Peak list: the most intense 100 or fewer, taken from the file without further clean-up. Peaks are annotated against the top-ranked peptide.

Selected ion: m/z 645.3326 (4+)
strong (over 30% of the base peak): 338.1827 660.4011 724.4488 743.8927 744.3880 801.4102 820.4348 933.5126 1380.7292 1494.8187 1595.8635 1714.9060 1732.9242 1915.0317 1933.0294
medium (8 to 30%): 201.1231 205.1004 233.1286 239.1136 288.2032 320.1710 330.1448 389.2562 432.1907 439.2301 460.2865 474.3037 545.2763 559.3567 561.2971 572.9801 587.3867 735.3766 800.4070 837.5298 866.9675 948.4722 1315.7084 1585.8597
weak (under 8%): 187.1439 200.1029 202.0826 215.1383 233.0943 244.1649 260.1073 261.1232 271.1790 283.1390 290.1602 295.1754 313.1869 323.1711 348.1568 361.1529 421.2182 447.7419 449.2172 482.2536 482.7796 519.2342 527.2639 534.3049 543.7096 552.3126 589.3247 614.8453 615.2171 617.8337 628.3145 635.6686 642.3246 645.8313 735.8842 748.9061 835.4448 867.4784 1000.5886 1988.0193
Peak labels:
288.2032	y2
474.3037	y4
587.3867	y5
724.4488	y6
837.5298	y7
1000.5886	y8
614.8453	y10++
1315.7084	y11
743.8927	y13++
1585.8597	y14
233.0943	b2
361.1529	b3
432.1907	b4
545.2763	b5
642.3246	b6
271.1790	y2-NH3
735.3766	y13-NH3++
835.4448	y15-NH3++
527.2639	b5-H2O
205.1004	a2
313.1869	internal QAL
320.1710	internal HLS-H2O
330.1448	internal PYS-H2O
338.1827	internal HLS
348.1568	internal PYS
735.8842	y13-NH3++ M+1
744.3880	y13++ M+1
Top hit: TMQALPYSTVGNSNNYLHLSVLR (confident)
Modified residues: none
Molecular formula: C113H180N32O35S
Calculated mass: 2577.3010 Da
Share of listed intensity explained: 29%
Bond coverage: 15 of 22
Protein: Complement C3 (C3, P01024)
Protein positions: 440-462
Taxon: Homo sapiens
Observed mass: 2577.301 Da
Residues the ladder does not order: T1-M2, Y7-T9, G11-N12, S20-V21, L22-R23

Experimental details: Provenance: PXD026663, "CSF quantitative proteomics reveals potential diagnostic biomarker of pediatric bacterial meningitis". Origin (species): Homo sapiens. The sample: material: cerebrospinal fluid. Peptides were produced with trypsin as the protease. Instrument used: Q Exactive. These are deconvoluted peaks, so an ion of higher charge, the precursor included, can appear at its 1+ m/z.